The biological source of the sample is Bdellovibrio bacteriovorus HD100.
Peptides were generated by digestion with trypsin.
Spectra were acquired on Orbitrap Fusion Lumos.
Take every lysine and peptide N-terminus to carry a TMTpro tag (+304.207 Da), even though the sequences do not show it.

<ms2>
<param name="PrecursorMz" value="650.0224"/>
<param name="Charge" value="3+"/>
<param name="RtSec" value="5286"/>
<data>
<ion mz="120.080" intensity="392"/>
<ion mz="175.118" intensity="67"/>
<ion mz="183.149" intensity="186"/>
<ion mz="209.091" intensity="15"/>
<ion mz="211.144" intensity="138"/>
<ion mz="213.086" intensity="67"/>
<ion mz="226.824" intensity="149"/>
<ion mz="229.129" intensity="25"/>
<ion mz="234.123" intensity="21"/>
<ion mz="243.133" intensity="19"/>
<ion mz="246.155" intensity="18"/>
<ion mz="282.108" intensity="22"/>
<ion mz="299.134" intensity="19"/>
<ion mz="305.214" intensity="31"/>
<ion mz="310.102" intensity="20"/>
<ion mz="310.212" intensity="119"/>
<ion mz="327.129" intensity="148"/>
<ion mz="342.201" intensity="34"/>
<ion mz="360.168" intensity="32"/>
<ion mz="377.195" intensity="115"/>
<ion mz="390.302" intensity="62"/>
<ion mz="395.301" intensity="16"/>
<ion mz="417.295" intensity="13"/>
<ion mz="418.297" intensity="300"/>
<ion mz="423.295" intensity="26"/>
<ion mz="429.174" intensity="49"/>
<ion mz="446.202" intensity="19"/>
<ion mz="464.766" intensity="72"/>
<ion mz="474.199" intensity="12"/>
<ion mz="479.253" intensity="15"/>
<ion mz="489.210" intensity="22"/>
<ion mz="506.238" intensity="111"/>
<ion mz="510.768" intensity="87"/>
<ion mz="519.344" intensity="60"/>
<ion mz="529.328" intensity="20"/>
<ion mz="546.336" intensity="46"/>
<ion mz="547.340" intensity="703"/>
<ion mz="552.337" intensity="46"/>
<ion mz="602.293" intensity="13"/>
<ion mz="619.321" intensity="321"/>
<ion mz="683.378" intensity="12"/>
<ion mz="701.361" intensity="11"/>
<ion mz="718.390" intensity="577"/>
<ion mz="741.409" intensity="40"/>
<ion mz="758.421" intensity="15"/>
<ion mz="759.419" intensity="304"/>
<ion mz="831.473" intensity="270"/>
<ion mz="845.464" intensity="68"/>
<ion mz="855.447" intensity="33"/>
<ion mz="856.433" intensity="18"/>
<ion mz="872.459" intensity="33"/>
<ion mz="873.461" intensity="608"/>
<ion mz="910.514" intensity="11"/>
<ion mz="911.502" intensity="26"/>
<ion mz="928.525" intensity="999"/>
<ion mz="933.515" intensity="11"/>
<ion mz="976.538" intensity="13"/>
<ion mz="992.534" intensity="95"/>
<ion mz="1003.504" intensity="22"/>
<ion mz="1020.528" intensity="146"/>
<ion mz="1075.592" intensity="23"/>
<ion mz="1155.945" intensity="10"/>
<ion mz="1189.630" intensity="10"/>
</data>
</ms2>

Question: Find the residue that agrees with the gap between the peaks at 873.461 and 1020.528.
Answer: The peaks are 147.067 apart, matching phenylalanine (F) with residue mass 147.068.

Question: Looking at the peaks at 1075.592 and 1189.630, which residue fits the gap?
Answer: The gap equals 114.038 and corresponds to asparagine (N), which has a residue mass of 114.043.

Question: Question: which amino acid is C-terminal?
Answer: Arginine (R).

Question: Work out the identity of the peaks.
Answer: 175.118 [y1 +R]; 246.155 [y2 +A]; 377.195 [y3 +M]; 506.238 [y4 +E]; 619.321 [y5 +I]; 718.390 [y6 +V]; 831.473 [y7 +I]; 928.525 [y8 +P]; 464.766 [y8++]; 1075.592 [y9 +F]; 1189.630 [y10 +N]; 701.361 [y12++ +PD]; 418.297 [b1 +I]; 547.340 [b2 +E]; 759.419 [b4 +PD]; 873.461 [b5 +N]; 1020.528 [b6 +F]; 229.129 [y2-NH3]; 360.168 [y3-NH3]; 489.210 [y4-NH3]; 602.293 [y5-NH3]; 910.514 [y8-H2O]; 911.502 [y8-NH3]; 529.328 [b2-H2O]; 741.409 [b4-H2O]; 855.447 [b5-H2O]; 856.433 [b5-NH3]; 1003.504 [b6-NH3]; 390.302 [a1]; 519.344 [a2]; 845.464 [a5]; 992.534 [a6]; 183.149 [int. PI-CO]; 211.144 [int. PI]; 213.086 [int. PD]; 243.133 [int. IE]; 310.212 [int. PIV]; 327.129 [int. PDN]; 342.201 [int. VIE]; 423.295 [int. PIVI]; 474.199 [int. PDNF]; 552.337 [int. PIVIE]; 683.378 [int. PIVIEM]; 120.080 [imm. F]; 305.214 [intact tag]

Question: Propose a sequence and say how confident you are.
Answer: IEPDNFPIVIEMAR
Estimated confidence: 0.99
Alternative assignments: nothing close

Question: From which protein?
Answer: Tetratricopeptide repeat protein (Bd0043, Q6MRN2), residues 116 to 129.

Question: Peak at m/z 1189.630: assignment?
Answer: The signal at m/z 1189.630 corresponds to y10, namely the last 10 residues (NFPIVIEMAR), charge 1+.

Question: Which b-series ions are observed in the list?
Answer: b1, b2, b4, b5 and b6.

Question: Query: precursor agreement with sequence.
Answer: Against the calculated m/z of 650.0226, the error is -0.3 ppm.